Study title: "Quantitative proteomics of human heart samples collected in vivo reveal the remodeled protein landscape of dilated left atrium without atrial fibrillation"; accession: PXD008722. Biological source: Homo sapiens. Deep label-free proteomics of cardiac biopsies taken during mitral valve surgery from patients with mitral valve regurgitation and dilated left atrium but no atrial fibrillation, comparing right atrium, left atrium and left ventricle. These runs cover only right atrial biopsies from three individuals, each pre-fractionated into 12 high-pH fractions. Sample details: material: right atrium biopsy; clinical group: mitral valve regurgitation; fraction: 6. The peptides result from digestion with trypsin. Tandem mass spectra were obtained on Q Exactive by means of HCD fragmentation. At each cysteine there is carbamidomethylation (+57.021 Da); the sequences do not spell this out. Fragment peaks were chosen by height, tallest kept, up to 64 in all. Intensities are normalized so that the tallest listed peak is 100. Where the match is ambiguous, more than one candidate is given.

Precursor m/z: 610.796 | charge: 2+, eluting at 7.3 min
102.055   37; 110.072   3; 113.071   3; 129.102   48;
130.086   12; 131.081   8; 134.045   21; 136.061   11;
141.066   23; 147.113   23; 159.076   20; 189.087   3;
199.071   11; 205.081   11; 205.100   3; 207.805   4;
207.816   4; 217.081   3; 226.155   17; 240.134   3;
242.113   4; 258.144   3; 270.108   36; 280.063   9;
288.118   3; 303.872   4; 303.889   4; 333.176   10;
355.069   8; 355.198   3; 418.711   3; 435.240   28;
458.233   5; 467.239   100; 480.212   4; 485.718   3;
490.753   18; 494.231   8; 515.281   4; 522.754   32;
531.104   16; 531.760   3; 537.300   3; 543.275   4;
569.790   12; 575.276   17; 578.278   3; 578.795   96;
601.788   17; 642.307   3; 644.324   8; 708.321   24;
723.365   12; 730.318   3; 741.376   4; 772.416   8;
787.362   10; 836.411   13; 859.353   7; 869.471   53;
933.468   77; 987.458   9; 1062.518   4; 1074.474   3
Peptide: ASEPKEVM(ox)GEK, secure
Modifications: oxidation on M8
Chemical formula: C50H85N13O20S
Monoisotopic mass: 1219.5755 Da
Explained intensity: 81%
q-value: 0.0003
Measured neutral mass: 1219.577 Da
Peak identities:
| m/z | ion |
|---|---|
| 102.055 | immonium E |
| 129.102 | y(1)-18 |
| 130.086 | y(1)-17 |
| 131.081 | a(2) |
| 141.066 | b(2)-18 |
| 147.113 | y(1) |
| 159.076 | b(2) |
| 189.087 | int SE-28 |
| 199.071 | int SE-18 |
| 217.081 | int SE |
| 226.155 | int PK |
| 258.144 | y(2)-18 |
| 270.108 | b(3)-18 |
| 288.118 | b(3) |
| 333.176 | y(3) |
| 355.198 | int EPK |
| 418.711 | y(7)^2 |
| 435.240 | y(8)-64^2 |
| 458.233 | y(8)-18^2 |
| 467.239 | y(8)^2 |
| 480.212 | y(4) |
| 515.281 | y(5)-64 |
| 522.754 | y(9)-18^2 |
| 531.760 | y(9)^2 |
| 543.275 | y(10)-64^2 |
| 575.276 | y(10)^2 |
| 578.795 | prec-64^2 |
| 601.788 | prec-18^2 |
| 642.307 | b(6) |
| 644.324 | y(6)-64 |
| 708.321 | y(6) |
| 723.365 | b(7)-18 |
| 741.376 | b(7) |
| 772.416 | y(7)-64 |
| 836.411 | y(7) |
| 869.471 | y(8)-64 |
| 933.468 | y(8) |
| 1062.518 | y(9) |
| 1074.474 | b(10) |